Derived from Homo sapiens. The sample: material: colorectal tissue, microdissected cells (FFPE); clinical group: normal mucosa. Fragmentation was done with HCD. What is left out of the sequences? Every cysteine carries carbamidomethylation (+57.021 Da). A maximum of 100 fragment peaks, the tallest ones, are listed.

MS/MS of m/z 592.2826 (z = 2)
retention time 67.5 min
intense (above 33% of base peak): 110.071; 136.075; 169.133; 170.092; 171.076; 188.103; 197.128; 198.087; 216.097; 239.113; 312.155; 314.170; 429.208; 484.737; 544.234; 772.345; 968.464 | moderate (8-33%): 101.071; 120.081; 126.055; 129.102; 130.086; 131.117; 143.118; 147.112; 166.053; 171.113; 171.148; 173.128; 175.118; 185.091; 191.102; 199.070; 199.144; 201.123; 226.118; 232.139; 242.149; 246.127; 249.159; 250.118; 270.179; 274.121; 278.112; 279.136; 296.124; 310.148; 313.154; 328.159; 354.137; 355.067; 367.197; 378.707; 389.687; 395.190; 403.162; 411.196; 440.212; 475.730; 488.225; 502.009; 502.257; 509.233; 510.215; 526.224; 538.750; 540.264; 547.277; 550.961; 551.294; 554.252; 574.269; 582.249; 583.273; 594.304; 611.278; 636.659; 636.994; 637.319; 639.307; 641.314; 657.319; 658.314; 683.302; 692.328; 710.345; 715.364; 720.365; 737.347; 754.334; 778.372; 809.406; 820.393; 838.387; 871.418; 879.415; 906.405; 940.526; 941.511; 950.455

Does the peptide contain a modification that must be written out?
No modifications to list.

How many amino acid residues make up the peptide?
Length: 11 residues.

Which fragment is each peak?
| m/z | ion |
|---|---|
| 191.10 | y2 |
| 328.16 | y3 |
| 429.21 | y4 |
| 544.23 | y5 |
| 657.32 | y6 |
| 772.35 | y7 |
| 871.42 | y8 |
| 968.46 | y9 |
| 484.74 | y9^2 |
| 216.10 | b2 |
| 310.15 | y3-H2O |
| 411.20 | y4-H2O |
| 526.22 | y5-H2O |
| 639.31 | y6-H2O |
| 754.33 | y7-H2O |
| 950.46 | y9-H2O |
| 475.73 | y9-H2O^2 |
| 198.09 | b2-H2O |
| 199.07 | b2-NH3 |
| 296.12 | b3-NH3 |
| 395.19 | b4-NH3 |
| 509.23 | b5-H2O |
| 510.22 | b5-NH3 |
| 737.35 | b7-H2O |
| 838.39 | b8-H2O |
| 488.23 | b9-H2O^2 |
| 538.75 | b10-H2O^2 |
| 101.07 | a1 |
| 188.10 | a2 |
| 583.27 | p-H2O^2 |
| 169.13 | internal-PV-CO |
| 185.09 | internal-SP |
| 197.13 | internal-PV |
| 239.11 | internal-TH |
| 312.16 | internal-PVD |
| 354.14 | internal-DTH |
| 540.26 | internal-PVDID |
| 641.31 | internal-PVDIDT |
| 110.07 | Imm-H |

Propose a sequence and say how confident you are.
QSPVDIDTHTA
Probability: 0.99

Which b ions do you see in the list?
b2.

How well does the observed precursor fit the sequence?
The m/z calculates to 592.2831, so the error is -0.9 ppm.